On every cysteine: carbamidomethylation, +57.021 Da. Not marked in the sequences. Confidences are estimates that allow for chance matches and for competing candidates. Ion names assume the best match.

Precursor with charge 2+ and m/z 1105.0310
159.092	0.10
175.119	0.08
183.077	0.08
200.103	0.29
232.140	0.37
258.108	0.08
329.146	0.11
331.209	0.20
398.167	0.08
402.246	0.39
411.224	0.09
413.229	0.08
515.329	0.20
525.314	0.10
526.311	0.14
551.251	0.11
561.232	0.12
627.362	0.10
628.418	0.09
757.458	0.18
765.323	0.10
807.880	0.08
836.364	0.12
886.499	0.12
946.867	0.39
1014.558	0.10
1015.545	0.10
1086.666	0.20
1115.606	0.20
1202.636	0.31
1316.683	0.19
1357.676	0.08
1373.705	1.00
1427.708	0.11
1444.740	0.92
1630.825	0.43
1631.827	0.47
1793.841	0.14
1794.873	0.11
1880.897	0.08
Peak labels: 175.119 is y1 +R | 232.140 is y2 +G | 331.209 is y3 +V | 402.246 is y4 +A | 515.329 is y5 +L | 628.418 is y6 +L | 757.458 is y7 +E | 886.499 is y8 +E | 1014.558 is y9 +Q | 1115.606 is y10 +T | 1202.636 is y11 +S | 1316.683 is y12 +N | 1373.705 is y13 +G | 1444.740 is y14 +A | 1630.825 is y15 +W | 200.103 is b2 +AQ | 329.146 is b3 +E | 765.323 is b6 +SYW | 836.364 is b7 +A | 1427.708 is y14-NH3 | 183.077 is b2-NH3 | 398.167 is b4-H2O | 561.232 is b5-H2O | 258.108 is internal QE | 159.092 is immonium W | 1631.827 is y15 isotope
First choice: AQESYWAGNSTQEELLAVGR
Conf.: 99%
Precursor mass error: +1.2 ppm
Share of listed intensity explained: 78%
Cleavages seen: 17 of 19
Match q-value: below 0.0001

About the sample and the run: Peptides were produced with trypsin as the protease. Instrument and fragmentation method: Q Exactive HF, HCD.